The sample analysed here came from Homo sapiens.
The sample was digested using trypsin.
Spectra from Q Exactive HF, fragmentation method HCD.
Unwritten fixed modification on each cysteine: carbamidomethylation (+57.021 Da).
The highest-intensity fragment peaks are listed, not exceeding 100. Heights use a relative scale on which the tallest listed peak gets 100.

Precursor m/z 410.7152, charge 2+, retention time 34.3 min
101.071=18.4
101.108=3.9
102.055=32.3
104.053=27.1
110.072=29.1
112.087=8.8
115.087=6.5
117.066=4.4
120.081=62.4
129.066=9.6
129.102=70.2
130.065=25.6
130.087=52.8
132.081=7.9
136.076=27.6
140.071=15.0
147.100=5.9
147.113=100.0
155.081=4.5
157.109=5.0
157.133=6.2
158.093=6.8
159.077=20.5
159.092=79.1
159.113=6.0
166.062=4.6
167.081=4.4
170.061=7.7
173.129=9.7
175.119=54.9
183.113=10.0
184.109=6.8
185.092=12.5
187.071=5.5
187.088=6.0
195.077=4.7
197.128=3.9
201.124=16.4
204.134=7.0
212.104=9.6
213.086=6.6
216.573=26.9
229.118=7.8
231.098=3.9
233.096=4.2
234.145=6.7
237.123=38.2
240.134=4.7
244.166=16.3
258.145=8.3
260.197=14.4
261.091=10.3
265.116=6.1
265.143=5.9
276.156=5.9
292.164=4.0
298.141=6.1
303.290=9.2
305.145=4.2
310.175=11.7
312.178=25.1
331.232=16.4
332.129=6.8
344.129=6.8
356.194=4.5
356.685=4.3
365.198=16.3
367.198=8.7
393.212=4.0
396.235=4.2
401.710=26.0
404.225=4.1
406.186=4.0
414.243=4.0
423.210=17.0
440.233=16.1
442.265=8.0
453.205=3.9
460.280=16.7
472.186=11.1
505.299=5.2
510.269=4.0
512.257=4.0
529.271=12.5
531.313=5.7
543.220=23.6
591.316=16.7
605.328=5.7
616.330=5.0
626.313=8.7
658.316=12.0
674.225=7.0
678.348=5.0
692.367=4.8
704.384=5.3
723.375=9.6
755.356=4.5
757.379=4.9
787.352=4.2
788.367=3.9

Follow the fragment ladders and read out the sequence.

The precursor's neutral mass is 819.416 Da, given m/z 410.7152 and charge 2+.

y ions in order from the C-terminus, measured from water plus a proton (19.018):
y1 147.113: +128.095 = K
y2 260.197: +113.084 = L/I
y3 331.232: +71.035 = A
y4 460.280: +129.048 = E
y5 591.316: +131.036 = M
y6 692.367: +101.051 = T
Taking the last y ion from MH+ leaves 128.06 = Q

Result: QTMEALK, 819.416 Da (calculated). Caveat: nothing in these steps tells L from I.

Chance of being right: 0.99
Peak labels: y1 147.113 | y2 260.197 | y3 331.232 | y4 460.280 | y5 591.316 | y6 692.367 | y1-H2O 129.102 | y1-NH3 130.087 | y4-H2O 442.265 | b2-H2O 212.104 | b2-NH3 213.086 | b3-NH3 344.129 | b4-H2O 472.186 | b5-H2O 543.220 | a1 101.071 | precursor-H2O++ 401.710 | int(MEA) 332.129 | imm(K) 101.108 | imm(E) 102.055 | imm(M) 104.053